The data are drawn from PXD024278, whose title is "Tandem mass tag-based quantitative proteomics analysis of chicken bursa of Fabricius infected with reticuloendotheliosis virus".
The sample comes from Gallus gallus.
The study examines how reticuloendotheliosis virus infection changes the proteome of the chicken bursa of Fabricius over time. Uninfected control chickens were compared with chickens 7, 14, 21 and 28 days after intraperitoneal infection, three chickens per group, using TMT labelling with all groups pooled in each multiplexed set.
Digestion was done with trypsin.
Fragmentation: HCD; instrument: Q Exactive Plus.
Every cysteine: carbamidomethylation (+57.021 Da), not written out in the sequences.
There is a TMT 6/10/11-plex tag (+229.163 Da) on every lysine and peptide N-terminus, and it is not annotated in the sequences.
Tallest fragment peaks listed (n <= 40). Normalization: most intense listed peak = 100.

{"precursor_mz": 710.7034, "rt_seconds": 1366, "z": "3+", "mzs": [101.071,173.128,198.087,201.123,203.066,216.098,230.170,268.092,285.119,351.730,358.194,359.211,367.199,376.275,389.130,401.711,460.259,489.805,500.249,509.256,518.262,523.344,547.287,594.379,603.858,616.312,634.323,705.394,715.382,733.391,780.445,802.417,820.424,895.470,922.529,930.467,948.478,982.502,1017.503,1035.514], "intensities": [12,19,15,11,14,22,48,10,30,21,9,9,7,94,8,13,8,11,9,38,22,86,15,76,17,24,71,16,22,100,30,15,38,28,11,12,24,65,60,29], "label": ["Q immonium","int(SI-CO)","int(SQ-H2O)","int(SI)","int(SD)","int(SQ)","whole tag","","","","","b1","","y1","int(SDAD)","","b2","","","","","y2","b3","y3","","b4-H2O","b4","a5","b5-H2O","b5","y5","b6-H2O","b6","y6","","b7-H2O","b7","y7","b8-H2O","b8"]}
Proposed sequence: ETSSVSQSISDADAFK, very high
Precursor error: -0.5 ppm
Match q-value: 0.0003
Protein: TraB domain-containing protein (RCJMB04_3p9, Q5F403)
Protein positions: 26-41
Species: Gallus gallus
Neutral mass: 2129.088 Da
Order taken from the database: A12-D13